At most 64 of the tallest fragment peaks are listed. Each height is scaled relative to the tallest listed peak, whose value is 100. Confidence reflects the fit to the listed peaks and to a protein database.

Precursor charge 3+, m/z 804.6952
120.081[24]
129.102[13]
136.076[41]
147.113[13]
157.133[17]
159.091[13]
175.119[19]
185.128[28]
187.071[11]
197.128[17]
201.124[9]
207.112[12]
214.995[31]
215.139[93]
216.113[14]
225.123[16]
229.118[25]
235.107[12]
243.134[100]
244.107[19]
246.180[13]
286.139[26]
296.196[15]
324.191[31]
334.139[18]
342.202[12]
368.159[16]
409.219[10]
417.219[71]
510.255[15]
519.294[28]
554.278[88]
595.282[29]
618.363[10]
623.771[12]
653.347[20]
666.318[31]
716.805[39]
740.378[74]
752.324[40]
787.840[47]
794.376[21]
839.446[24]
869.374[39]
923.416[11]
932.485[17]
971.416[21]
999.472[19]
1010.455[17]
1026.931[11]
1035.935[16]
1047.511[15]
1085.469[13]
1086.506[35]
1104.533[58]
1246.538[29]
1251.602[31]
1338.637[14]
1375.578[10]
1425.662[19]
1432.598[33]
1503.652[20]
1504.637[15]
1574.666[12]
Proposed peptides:
  ELVEGFYAAGEC(cam)SC(cam)VSVHGANR (secure)
Modifications: carbamidomethylation on C12 and carbamidomethylation on C14
Precursor mass error: +0.1 ppm
Cleavages seen: 18 of 21
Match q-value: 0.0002
Neutral mass: 2411.064 Da
Order taken from the database: E1-L2, G5-F6, A20-N21
Annotated peaks: 175.119 [y1]; 417.219 [y4]; 554.278 [y5]; 653.347 [y6]; 740.378 [y7]; 839.446 [y8]; 999.472 [y9]; 1086.506 [y10]; 1246.538 [y11]; 623.771 [y11^2]; 1375.578 [y12]; 1432.598 [y13]; 716.805 [y13^2]; 1503.652 [y14]; 752.324 [y14^2]; 1574.666 [y15]; 787.840 [y15^2]; 869.374 [y16^2]; 971.416 [y18^2]; 1035.935 [y19^2]; 1085.469 [y20^2]; 243.134 [b2]; 342.202 [b3]; 1026.931 [b19^2]; 225.123 [b2-H2O]; 324.191 [b3-H2O]; 510.255 [b5-H2O]; 215.139 [a2]; 187.071 [int. EG]; 201.124 [int. VE-CO]; 207.112 [int. YA-CO]; 229.118 [int. VE]; 235.107 [int. YA]; 286.139 [int. VEG]; 334.139 [int. EGF]; 368.159 [int. GFY]; 120.081 [imm(F)]; 136.076 [imm(Y)]
Likely co-fragmented peptide: IASSFGDENAVC(cam)IVK, 2+, precursor 805.40. Ions: 147.113 [y1]; 185.128 [b2]; 246.180 [y2]; 519.294 [y4]; 618.363 [y5]; 932.485 [y8]; 1047.511 [y9]; 1104.533 [y10]; 1251.602 [y11]; 1338.637 [y12]; 1425.662 [y13]

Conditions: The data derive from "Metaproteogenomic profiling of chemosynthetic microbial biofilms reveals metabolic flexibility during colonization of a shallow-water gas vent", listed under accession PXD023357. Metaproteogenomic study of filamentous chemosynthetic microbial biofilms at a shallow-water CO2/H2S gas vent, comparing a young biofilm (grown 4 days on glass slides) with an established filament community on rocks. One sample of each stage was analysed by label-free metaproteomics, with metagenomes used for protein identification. The sample: organism: microbial mat metagenome (Epsilon- and Gammaproteobacteria); material: filamentous microbial biofilm; setting: shallow-water marine gas vent, about 3 m depth; extract: total protein, Laemmli buffer and urea, in-gel trypsin digest; method: label-free nanoLC-MS/MS, C18, Q Exactive HF, data-dependent acquisition. The protein sample was treated with trypsin for digestion.